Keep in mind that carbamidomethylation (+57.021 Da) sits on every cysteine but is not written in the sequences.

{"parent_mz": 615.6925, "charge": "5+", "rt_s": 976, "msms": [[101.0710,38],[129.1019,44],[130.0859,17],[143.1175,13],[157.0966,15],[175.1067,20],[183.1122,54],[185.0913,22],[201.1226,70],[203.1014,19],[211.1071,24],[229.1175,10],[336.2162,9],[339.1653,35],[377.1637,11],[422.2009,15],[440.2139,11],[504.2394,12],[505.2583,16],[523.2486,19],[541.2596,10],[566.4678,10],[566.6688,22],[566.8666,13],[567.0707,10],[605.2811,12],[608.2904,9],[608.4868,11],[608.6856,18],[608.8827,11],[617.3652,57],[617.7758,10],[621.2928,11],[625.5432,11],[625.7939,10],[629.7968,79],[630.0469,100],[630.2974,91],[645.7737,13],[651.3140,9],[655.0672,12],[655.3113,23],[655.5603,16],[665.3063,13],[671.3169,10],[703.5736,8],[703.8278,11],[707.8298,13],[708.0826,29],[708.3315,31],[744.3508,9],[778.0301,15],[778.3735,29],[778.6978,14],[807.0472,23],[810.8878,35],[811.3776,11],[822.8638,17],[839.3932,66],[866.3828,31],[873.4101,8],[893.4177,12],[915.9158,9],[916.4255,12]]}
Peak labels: 377.1637 y3 +KDD; 505.2583 y4 +K; 645.7737 y11(2+); 822.8638 y14(2+) +PEK; 866.3828 y15(2+) +S; 915.9158 y16(2+) +V; 744.3508 y20(3+); 778.0301 y21(3+) +T; 807.0472 y22(3+) +S; 839.3932 y23(3+) +P; 229.1175 b2 +EV; 211.1071 b2-H2O; 339.1653 b3-H2O; 440.2139 b4-H2O; 541.2596 b5-H2O; 201.1226 a2; 621.2928 internal PEKHE; 101.0710 Imm-Q; 916.4255 y16(2+) iso1
Possible peptides:
#1 EVQTTPSTASNKVSPEKHEESTSDKKDD | highly likely
Chemical formula: C125H204N36O54
Calculated mass: 3073.4324 Da
Explained intensity: 30%
Bond coverage: 11 of 27
Protein's organism: Homo sapiens
Stretches of unproven order: E1-V2, Q3-T5, A9-K12, P15-K17, H18-D24, K26-D28

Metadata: Sampled organism(s): Homo sapiens. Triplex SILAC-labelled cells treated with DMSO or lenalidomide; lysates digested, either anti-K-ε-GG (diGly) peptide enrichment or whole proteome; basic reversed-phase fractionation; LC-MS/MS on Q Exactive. Sample details: extract: whole proteome; method: triplex SILAC (light/medium/heavy), basic reversed-phase fractionation, Q Exactive; silac mix: light lenalidomide 1 uM, medium lenalidomide 10 uM, heavy DMSO; fraction: 07. Precursors were fragmented using HCD.